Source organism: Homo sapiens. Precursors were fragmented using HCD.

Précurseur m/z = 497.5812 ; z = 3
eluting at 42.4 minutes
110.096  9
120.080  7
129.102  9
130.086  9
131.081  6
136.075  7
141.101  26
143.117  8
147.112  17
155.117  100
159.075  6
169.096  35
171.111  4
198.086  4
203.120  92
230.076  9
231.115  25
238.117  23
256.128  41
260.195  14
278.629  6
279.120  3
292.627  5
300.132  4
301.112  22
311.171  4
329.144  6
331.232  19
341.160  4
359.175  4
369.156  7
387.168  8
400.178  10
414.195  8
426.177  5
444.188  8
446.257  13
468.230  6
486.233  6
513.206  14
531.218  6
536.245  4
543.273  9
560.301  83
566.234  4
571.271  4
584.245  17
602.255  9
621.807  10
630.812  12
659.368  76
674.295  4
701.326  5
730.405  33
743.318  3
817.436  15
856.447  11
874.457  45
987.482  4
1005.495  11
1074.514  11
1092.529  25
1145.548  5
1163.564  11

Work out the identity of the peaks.
y1 +K	147.112
y2 +L	260.195
y3 +A	331.232
y4 +D	446.257
y5 +N	560.301
y6 +V	659.368
y7 +A	730.405
y8 +S	817.436
y9 +G	874.457
y10 +M	1005.495
y11 +S	1092.529
y12 +A	1163.564
y13²⁺ +P	630.812
b2 +VM	231.115
b5 +PAS	486.233
b7 +MG	674.295
y1-H2O	129.102
y1-NH3	130.086
y5-NH3	543.273
y9-H2O	856.447
y10-H2O	987.482
y11-H2O	1074.514
y12-H2O	1145.548
y13-H2O²⁺	621.807
b8-H2O	743.318
a2	203.120
int(AS-CO)	131.081
int(PA-CO)	141.101
int(AV-CO)	143.117
int(AS)	159.075
int(PA)	169.096
int(AV)	171.111
int(ND)	230.076
int(PAS-H2O)	238.117
int(PAS)	256.128
int(NDA)	301.112
int(VND)	329.144
int(MPAS)	387.168
int(AVND)	400.178
int(NDAL)	414.195
int(PASMG)	444.188
int(PASMGS)	531.218

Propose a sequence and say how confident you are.
VMPASMGSAVNDALK
Match confidence: 99%

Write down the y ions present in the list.
y1, y2, y3, y4, y5, y6, y7, y8, y9, y10, y11, y12 and y13.

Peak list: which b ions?
b2, b5 and b7.

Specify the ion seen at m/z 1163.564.
m/z 1163.564: y12, the last 12 residues (ASMGSAVNDALK), charge 1+.